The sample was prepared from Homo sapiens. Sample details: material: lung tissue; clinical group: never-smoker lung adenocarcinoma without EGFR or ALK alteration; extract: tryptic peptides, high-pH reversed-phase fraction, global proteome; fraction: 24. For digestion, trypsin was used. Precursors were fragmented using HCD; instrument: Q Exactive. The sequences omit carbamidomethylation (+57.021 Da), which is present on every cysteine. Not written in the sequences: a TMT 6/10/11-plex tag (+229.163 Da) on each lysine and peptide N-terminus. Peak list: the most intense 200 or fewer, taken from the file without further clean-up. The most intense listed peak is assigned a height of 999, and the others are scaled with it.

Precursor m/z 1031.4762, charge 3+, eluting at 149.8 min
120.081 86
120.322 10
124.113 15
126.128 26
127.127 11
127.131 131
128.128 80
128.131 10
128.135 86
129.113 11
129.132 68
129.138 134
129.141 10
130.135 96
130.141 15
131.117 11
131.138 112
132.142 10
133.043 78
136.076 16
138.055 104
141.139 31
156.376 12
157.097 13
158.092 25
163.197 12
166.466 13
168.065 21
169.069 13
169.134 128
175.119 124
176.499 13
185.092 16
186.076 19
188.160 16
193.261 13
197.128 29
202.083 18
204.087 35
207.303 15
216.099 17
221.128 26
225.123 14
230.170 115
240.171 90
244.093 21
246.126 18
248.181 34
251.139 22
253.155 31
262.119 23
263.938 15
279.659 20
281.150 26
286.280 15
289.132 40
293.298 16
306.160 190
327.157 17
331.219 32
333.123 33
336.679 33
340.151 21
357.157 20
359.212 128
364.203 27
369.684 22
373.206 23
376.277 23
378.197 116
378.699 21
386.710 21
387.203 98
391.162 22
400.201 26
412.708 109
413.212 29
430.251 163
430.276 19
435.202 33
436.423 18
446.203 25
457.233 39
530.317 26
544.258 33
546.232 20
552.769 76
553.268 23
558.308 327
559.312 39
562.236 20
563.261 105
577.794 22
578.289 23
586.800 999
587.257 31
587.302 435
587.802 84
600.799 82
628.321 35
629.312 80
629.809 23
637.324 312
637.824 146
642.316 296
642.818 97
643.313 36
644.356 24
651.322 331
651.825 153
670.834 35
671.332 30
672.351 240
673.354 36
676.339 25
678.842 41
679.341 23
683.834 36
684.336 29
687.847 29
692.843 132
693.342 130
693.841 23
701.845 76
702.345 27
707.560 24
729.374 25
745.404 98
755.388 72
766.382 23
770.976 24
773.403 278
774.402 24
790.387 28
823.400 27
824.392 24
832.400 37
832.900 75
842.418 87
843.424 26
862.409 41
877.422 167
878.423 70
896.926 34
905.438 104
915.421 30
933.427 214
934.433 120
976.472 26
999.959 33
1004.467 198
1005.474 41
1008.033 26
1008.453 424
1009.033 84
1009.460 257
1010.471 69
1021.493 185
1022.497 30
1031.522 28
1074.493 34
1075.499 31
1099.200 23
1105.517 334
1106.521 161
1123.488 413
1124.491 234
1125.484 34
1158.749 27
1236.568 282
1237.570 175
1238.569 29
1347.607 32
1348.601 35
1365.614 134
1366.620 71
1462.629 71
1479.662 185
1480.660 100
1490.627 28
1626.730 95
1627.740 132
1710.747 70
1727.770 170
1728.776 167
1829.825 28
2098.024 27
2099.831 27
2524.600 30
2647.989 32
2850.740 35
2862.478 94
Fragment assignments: 120.081 is imm(F); 126.128 is tag reporter; 127.127 is tag reporter; 127.131 is tag reporter; 128.128 is tag reporter; 128.131 is tag reporter; 128.135 is tag reporter; 129.113 is imm(R); 129.132 is tag reporter; 129.138 is tag reporter; 129.141 is tag reporter; 130.135 is tag reporter; 130.141 is tag reporter; 131.138 is tag reporter; 132.142 is tag reporter+i; 133.043 is imm(C(cam)); 158.092 is y1-NH3; 175.119 is y1; 202.083 is internal SN; 216.099 is internal NT; 230.170 is tag ion; 244.093 is internal NE; 262.119 is internal FN; 289.132 is y2-NH3; 306.160 is y2; 331.219 is a1; 333.123 is internal TCA; 359.212 is b1; 391.162 is internal FNE; 430.251 is b2; 435.202 is y3; 530.317 is a3; 546.232 is y4-NH3; 558.308 is b3; 559.312 is b3+i; 563.261 is y4; 644.356 is a4; 672.351 is b4; 673.354 is b4+i; 676.339 is y5; 745.404 is a5; 755.388 is b5-H2O; 773.403 is b5; 774.402 is b5+i; 790.387 is y6; 877.422 is y7; 878.423 is y7+i; 905.438 is a6; 915.421 is b6-H2O; 933.427 is b6; 934.433 is b6+i; 976.472 is a7; 1004.467 is b7; 1005.474 is b7+i; 1008.453 is y8; 1009.460 is y8+i; 1010.471 is y8+2i; 1123.488 is y9; 1124.491 is y9+i; 1236.568 is y10; 1237.570 is y10+i; 1238.569 is y10+2i; 1347.607 is b10-H2O; 1348.601 is b10-NH3; 1462.629 is y12-NH3; 1479.662 is y12; 1480.660 is y12+i; 1626.730 is y13; 1627.740 is y13+i; 1710.747 is b13-NH3
What it could be: {"EAQNTCAM[Oxidation]LTTFNEIDMSNIQEMR": "99%"}
Chemical formula: C123[13C]4H207N34[15N]O46S4; Monoisotopic mass: 3091.3922 Da; Matched intensity: 47%; Species: Homo sapiens; Neutral mass: 3091.407 Da